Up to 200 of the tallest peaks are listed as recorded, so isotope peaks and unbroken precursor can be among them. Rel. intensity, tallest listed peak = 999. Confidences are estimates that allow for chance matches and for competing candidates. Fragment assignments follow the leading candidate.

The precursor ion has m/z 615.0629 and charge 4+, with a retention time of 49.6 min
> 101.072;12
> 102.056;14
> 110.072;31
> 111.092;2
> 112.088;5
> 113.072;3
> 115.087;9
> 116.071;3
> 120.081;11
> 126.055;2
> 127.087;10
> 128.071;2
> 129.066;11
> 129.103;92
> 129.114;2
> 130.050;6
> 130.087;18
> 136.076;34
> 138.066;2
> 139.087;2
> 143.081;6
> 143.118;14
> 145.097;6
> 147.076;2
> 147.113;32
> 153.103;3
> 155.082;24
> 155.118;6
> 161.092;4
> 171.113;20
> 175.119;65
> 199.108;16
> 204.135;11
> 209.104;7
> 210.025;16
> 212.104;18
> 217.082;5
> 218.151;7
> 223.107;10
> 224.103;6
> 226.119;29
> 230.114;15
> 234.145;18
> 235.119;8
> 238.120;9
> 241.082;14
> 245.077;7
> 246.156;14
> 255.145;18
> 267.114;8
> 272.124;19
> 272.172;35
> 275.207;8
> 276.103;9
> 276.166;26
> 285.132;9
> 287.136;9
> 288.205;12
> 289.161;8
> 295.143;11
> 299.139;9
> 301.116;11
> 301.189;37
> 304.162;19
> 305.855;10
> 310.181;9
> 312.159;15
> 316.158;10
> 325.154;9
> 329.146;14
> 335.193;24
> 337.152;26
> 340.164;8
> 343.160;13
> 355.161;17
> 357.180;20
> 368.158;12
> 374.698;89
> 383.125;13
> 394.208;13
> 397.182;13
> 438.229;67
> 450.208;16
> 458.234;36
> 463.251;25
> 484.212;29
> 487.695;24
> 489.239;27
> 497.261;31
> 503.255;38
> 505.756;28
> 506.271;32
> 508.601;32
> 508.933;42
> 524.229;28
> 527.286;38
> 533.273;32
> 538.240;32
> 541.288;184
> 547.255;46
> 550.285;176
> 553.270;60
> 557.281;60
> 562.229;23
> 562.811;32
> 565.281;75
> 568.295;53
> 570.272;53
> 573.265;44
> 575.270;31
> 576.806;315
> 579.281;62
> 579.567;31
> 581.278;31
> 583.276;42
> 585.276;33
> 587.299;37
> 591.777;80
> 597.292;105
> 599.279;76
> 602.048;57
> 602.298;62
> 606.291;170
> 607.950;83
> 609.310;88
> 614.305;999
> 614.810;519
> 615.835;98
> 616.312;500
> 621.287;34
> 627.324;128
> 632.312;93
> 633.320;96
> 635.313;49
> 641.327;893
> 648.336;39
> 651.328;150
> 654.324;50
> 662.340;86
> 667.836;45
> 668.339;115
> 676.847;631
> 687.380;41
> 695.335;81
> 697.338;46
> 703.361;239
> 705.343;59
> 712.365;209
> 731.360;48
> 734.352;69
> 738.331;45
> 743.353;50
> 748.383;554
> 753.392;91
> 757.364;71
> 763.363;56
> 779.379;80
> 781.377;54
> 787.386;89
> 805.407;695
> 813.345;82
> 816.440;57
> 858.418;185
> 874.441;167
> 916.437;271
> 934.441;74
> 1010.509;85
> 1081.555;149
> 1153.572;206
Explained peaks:
147.113  y1 +K
234.145  y2 +S
335.193  y3 +T
463.251  y4 +Q
550.285  y5 +S
651.328  y6 +T
748.383  y7 +P
374.698  y7++
805.407  y8 +G
1081.555  b9
541.288  b9++
576.806  b10++ +A
641.327  b11++ +E
676.847  b12++ +A
712.365  b13++ +A
508.933  b14+++ +T
129.103  y1-H2O
130.087  y1-NH3
633.320  y6-H2O
731.360  y7-NH3
787.386  y8-H2O
394.208  y8-H2O++
916.437  y9-NH3
458.234  y9-H2O++
497.261  b8-NH3++
568.295  b10-NH3++
632.312  b11-H2O++
667.836  b12-H2O++
668.339  b12-NH3++
703.361  b13-H2O++
115.087  AA-CO internal
127.087  GP-CO internal
143.081  AA internal
155.082  GP internal
171.113  PT-CO internal
199.108  PT internal
212.104  TQ-H2O internal
230.114  TQ internal
272.124  EAA internal
287.136  TQG internal
329.146  QEA internal
337.152  PEQ-H2O internal
343.160  AAEA internal
355.161  PEQ internal
101.072  immonium Q
102.056  immonium E
112.088  immonium R-NH3
129.114  immonium R
Peptide call: KIERPEQEAAEAATQGPTSQTSK
ID confidence: 0.99
Mods: none | Chemical formula: C101H169N31O40 | Calculated mass: 2456.2143 Da | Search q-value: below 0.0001 | From protein: RNA helicase (BN1205_052310, V4Z819) | Organism: Toxoplasma gondii

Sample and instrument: The study's record names Homo sapiens and Toxoplasma gondii RH. Conditions of this sample: strain: RH AP2XII-1 mAID / AP2XI-2 mAID; material: infected human foreskin fibroblast cells; genotype: AP2XII-1 and AP2XI-2 conditional double knockdown (auxin-inducible degron); treatment: indole-3-acetic acid (AP2 depletion); time: 48 h; medium: DMEM with 10% fetal bovine serum. The sample was digested using trypsin. Mass spectrometer used: Q Exactive HF.